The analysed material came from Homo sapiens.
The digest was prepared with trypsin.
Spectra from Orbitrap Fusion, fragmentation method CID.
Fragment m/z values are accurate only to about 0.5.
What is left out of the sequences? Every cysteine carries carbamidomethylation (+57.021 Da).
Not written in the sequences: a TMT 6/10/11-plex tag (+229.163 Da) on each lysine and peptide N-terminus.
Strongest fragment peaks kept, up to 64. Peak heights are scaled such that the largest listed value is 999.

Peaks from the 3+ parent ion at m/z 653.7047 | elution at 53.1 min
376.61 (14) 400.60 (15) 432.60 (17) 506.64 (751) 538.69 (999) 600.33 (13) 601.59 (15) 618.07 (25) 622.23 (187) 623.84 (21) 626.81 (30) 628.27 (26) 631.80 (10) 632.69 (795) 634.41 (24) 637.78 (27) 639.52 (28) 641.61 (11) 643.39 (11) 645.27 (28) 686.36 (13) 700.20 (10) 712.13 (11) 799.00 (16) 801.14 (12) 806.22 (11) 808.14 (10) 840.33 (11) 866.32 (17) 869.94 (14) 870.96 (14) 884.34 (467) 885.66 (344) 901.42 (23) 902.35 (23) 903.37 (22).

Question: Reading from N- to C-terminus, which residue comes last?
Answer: Arginine [R].

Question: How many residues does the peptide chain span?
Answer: It contains 13 residues.

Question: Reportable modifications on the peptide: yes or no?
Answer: Reportable modification: yes; oxidation on M2.

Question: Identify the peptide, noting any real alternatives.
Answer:
- EM(ox)KPDPTPLLTSR (0.85)

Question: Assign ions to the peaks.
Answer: 538.69 b5^2 | 628.27 b7-H2O^2 | 884.34 y8

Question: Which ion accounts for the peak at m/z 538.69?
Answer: The signal at m/z 538.69 is annotated b5^2: the first 5 residues (EMKPD), charge 2+.

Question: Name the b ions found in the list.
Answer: b5.

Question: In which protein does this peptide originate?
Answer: Activating signal cointegrator 1 complex subunit 2 (ASCC2, Q9H1I8), residues 524 to 536.

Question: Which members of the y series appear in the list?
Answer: y8.